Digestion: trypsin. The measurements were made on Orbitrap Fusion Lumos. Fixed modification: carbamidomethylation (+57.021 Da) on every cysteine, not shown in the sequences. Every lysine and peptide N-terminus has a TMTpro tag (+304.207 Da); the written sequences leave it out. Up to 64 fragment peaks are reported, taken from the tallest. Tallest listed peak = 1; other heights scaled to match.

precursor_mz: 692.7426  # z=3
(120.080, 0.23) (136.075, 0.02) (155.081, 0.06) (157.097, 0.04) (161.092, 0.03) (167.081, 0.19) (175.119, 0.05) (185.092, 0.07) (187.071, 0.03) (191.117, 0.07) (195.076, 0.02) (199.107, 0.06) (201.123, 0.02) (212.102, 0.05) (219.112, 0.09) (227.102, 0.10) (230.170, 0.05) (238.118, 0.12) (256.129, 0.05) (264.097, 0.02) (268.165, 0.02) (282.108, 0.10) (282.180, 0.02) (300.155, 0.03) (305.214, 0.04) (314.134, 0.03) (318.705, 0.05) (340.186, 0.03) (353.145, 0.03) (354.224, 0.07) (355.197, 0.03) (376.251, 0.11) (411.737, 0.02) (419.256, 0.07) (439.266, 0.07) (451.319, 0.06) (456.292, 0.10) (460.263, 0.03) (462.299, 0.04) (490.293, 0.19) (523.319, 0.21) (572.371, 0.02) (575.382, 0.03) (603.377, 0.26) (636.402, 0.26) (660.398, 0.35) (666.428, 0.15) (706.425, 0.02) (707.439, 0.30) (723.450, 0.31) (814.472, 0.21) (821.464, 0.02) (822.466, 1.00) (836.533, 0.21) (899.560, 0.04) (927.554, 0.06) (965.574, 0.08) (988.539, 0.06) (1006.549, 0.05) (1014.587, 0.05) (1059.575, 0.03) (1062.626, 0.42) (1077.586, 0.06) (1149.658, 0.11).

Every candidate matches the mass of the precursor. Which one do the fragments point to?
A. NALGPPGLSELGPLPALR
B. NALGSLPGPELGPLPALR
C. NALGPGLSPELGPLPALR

The answer is C, NALGPGLSPELGPLPALR. Matches (b and y ions) = 10 for A, 12 for B and 15 for C.

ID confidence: secure, 99%
Ion assignments: 155.081 GP internal | 157.097 SP-28 internal | 167.081 SP-18 internal | 175.119 y1 | 185.092 SP internal | 199.107 PE-28 internal | 201.123 LS internal | 212.102 GPG internal | 227.102 PE internal | 268.165 LGP internal | 282.180 LPA internal | 300.155 ELG internal | 305.214 tag ion | 314.134 SPE internal | 340.186 PEL internal | 355.197 PGLS internal | 419.256 b1 | 439.266 y4-17 | 456.292 y4 | 462.299 a2 | 490.293 b2 | 575.382 a3 | 603.377 b3 | 660.398 b4 | 666.428 y6 | 706.425 y7-17 | 723.450 y7 | 814.472 b6 | 836.533 y8 | 899.560 a7 | 927.554 b7 | 965.574 y9 | 1014.587 b8 | 1062.626 y10 | 1149.658 y11